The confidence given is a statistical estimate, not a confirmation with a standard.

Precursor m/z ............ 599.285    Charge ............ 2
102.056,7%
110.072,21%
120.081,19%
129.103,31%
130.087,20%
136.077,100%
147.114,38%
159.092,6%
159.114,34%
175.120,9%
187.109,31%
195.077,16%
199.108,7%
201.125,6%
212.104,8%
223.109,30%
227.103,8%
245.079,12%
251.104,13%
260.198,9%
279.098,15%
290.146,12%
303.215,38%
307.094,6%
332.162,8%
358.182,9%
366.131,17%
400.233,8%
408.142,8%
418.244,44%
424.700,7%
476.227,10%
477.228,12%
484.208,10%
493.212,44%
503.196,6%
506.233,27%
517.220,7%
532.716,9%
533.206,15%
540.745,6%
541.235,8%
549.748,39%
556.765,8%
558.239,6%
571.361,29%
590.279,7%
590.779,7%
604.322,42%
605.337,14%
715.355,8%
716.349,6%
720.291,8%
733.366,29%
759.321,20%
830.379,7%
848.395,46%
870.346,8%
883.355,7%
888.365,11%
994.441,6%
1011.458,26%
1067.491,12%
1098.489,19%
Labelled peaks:
y1	147.114
y2	303.215
y3	418.244
y4	604.322
y5	733.366
y6	848.395
y6(2+)	424.700
y7	1011.458
y7(2+)	506.233
y8	1098.489
y8(2+)	549.748
b2	187.109
y1-H2O	129.103
y1-NH3	130.087
y3-H2O	400.233
y5-H2O	715.355
y5-H2O(2+)	358.182
y6-H2O	830.379
y8-H2O(2+)	540.745
y8-NH3(2+)	541.235
b3-H2O	332.162
b8-H2O(2+)	517.220
a2	159.114
precursor-H2O(2+)	590.279
int SY-CO	223.109
int DE	245.079
int SY	251.104
int YD	279.098
int SYD	366.131
int YDE	408.142
E immonium	102.056
Y immonium	136.077
W immonium	159.092
precursor-H2O(2+) 13C	590.779
Top candidate: VSYDEWN(deam)RK (prob. 0.99)
Modified residues: deamidation on N7 | Monoisotopic mass: 1196.5462 Da | Explained intensity: 68% | Protein: Glycogen debranching enzyme (AGL, P35573) | Organism: Homo sapiens | Observed mass: 1196.555 Da | Order not fixed by the main ion series: none

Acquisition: The sample is from Homo sapiens. Conditions of this sample: method: Q Exactive, LC-MS/MS. The proteins had been digested by trypsin. Note that fragmentation was by HCD.